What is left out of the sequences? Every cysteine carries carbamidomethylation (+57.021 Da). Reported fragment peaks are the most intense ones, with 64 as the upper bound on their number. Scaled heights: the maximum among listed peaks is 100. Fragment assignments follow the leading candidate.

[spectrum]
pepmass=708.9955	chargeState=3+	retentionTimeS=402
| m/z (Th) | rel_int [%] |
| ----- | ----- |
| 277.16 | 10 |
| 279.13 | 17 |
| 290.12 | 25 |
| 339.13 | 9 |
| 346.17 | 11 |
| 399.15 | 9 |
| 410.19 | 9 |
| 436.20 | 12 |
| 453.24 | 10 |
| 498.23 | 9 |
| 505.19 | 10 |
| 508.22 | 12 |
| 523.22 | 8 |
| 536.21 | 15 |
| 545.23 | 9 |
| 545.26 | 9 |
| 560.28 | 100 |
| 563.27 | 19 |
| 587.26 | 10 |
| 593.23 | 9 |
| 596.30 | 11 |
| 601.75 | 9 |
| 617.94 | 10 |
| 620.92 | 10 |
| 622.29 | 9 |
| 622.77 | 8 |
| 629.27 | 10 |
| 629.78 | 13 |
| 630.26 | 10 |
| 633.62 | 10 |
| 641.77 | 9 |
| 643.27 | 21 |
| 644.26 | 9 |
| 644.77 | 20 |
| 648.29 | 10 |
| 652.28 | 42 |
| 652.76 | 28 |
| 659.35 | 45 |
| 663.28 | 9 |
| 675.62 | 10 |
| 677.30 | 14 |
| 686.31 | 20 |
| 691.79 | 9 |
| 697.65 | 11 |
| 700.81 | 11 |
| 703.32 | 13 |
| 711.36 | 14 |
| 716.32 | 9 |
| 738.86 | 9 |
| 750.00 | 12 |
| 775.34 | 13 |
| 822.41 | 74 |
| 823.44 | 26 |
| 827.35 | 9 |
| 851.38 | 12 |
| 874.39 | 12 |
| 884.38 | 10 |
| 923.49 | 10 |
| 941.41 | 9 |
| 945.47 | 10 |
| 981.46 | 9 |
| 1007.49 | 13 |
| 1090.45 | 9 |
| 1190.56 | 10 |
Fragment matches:
ion	m/z
y8	923.49
y18++	981.46
b2 +YL	277.16
b4 +MH	545.26
b7 +GGG	716.32
b11++	601.75
b12++ +T	652.28
y6-H2O++	346.17
y8-H2O++	453.24
b8-H2O	827.35
b9-H2O	941.41
b10-NH3++	536.21
b11-NH3++	593.23
b12-H2O++	643.27
b16-NH3++	874.39
p-NH3+++	703.32
Peptide: YLMHGGGENENTIFSNDVK
Match confidence: favoured, 70%
Not ruled out: other (outside chance, 30%)

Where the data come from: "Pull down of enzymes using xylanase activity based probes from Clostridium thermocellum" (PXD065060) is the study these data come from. Organism: Acetivibrio thermocellus DSM 2360. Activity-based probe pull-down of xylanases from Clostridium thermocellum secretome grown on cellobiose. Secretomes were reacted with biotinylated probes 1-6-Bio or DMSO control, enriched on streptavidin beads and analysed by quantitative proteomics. The sample: strain: DSM 2360; material: secretome; medium: MTC medium with cellobiose. The proteins were cleaved with trypsin. Instrument of acquisition: timsTOF HT.